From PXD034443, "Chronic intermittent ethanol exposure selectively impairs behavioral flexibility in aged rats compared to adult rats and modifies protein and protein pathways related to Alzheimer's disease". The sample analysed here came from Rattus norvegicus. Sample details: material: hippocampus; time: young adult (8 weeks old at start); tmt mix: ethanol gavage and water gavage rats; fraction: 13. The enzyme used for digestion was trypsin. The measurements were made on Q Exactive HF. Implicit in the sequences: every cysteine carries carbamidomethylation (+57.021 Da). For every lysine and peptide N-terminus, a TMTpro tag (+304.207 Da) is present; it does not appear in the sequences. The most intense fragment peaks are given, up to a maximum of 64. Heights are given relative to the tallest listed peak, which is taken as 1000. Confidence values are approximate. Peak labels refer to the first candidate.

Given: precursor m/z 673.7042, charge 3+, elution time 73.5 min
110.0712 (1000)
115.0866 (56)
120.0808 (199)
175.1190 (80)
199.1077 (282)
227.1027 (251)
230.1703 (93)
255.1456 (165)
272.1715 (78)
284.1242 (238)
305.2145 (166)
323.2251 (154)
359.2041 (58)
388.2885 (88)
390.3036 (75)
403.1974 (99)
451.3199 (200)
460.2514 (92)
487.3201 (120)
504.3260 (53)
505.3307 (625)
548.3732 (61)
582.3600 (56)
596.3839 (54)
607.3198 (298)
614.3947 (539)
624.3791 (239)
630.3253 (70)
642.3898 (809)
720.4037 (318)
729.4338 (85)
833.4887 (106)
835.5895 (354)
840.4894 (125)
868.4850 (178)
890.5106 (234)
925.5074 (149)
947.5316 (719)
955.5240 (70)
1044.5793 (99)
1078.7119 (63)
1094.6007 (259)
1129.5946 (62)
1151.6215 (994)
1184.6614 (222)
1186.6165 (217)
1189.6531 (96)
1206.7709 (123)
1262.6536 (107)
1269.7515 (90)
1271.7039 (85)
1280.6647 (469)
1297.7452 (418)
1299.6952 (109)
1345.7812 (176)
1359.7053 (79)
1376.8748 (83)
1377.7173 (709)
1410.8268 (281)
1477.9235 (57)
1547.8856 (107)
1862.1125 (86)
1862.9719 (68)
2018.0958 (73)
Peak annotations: 175.12 (y1 +R), 272.17 (y2 +P), 359.20 (y3 +S), 460.25 (y4 +T), 607.32 (y5 +F), 720.40 (y6 +I), 833.49 (y7 +L), 890.51 (y8 +G), 947.53 (y9 +G), 1094.60 (y10 +F), 1151.62 (y11 +G), 1280.66 (y12 +E), 1377.72 (y13 +P), 505.33 (b2 +LS), 642.39 (b3 +H), 868.49 (b5 +PE), 925.51 (b6 +G), 1129.59 (b8 +FG), 1186.62 (b9 +G), 1299.70 (b10 +L), 255.15 (y2-17), 1262.65 (y12-18), 1359.71 (y13-18), 487.32 (b2-18), 624.38 (b3-18), 390.30 (a1), 614.39 (a3), 840.49 (a5), 1271.70 (a10), 199.11 (internal PE-28), 227.10 (internal PE), 284.12 (internal PEG), 110.07 (imm(H)), 120.08 (imm(F)), 305.21 (cleaved tag)
Sequence: LSHPEGFGGLIFTSPR
Assignment confidence: 0.99
Modifications: only the fixed ones
Formula: C87[13C]7H144N22[15N]2O25
Intensity explained: 74%
Bonds covered: 14 of 15
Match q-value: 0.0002